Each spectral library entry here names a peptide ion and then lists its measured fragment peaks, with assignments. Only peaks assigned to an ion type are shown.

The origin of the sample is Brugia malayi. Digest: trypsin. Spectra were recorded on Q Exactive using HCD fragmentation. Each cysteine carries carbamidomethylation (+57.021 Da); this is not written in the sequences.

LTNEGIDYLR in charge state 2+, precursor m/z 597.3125
102.06 0.18 E immonium
136.08 0.54 Y immonium
143.12 0.16 int. GI-CO
158.09 0.15 y1-NH3
171.11 0.08 int. GI
175.12 0.66 y1
187.14 0.68 a2
197.13 0.19 b2-H2O
198.09 0.08 int. TN-H2O
215.14 0.44 b2
216.10 0.28 int. TN
226.08 0.22 int. NE-H2O
244.09 0.31 int. NE
251.10 0.16 int. DY-CO
271.18 0.16 y2-NH3
279.10 0.07 int. DY
286.14 0.11 int. GID
288.20 0.14 y2
301.11 0.11 int. NEG
311.17 0.09 b3-H2O
451.27 0.68 y3
458.22 0.09 b4
566.29 0.49 y4
588.31 0.08 precursor-H2O++
679.38 0.17 y5
736.40 1.00 y6
847.43 0.08 y7-H2O
865.44 0.31 y7
962.46 0.13 y8-NH3
979.48 0.74 y8
1063.51 0.07 y9-NH3
1080.53 0.18 y9
Reliability: almost certain

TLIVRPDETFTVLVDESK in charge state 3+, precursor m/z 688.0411
102.06 0.09 E immonium
120.08 1.00 F immonium
129.10 0.29 y1-H2O
130.09 0.14 y1-NH3
147.11 0.19 y1
173.13 0.20 int. TV-CO
183.11 0.07 int. TV-H2O
185.09 0.06 int. PD-CO
185.16 0.17 int. IV-CO
187.14 0.87 a2
197.13 0.07 b2-H2O
201.12 0.19 int. TV
213.09 0.07 int. PD
213.16 0.07 int. IV
215.14 0.38 b2
234.14 0.19 y2
245.08 0.09 int. DE
345.18 0.08 y3-H2O
363.19 0.08 y3
478.21 0.14 y4
577.28 0.17 y5
690.37 0.30 y6
789.43 0.11 y7
795.47 0.06 b7
890.48 0.09 y8
924.49 0.28 y16++
1025.55 0.08 b9
1172.63 0.07 b10
Reliability: almost certain

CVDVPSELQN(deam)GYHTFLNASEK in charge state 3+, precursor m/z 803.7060
102.05 0.06 E immonium
110.07 0.22 H immonium
120.08 0.06 F immonium
129.10 0.10 y1-H2O
130.09 0.08 y1-NH3
133.04 0.22 a1
136.08 0.08 Y immonium
147.11 0.10 y1
157.10 0.07 int. PS-CO
167.08 0.15 int. PS-H2O
185.09 0.10 int. PS
186.09 0.03 int. NA
189.09 0.03 int. SE-CO
197.13 0.05 int. VP
215.14 0.05 int. EL-CO
217.08 0.10 int. SE
232.11 1.00 a2
239.11 0.04 int. HT
243.13 0.04 int. EL
258.14 0.06 y2-H2O
260.11 0.35 b2
296.12 0.18 int. PSE-H2O
312.15 0.03 int. DVP
314.13 0.13 int. PSE
330.16 0.03 int. SEL
357.12 0.09 b3-H2O
363.18 0.06 y3
375.13 0.79 b3
427.22 0.06 int. PSEL
434.22 0.03 y4
446.20 0.14 a4
474.20 0.11 b4
548.26 0.07 y5
555.27 0.04 int. PSELQ
661.35 0.04 y6
670.30 0.04 int. PSELQN(deam)
798.03 0.04 precursor-NH3+++
811.89 0.04 y14++
959.45 0.06 y17-H2O++
959.95 0.08 y17-NH3++
968.45 0.65 y17++
1017.98 0.05 y18++
1018.49 0.08 y18++ isotope
1075.50 0.13 y19++
1266.60 0.06 y11
1381.64 0.07 y12
Reliability: almost certain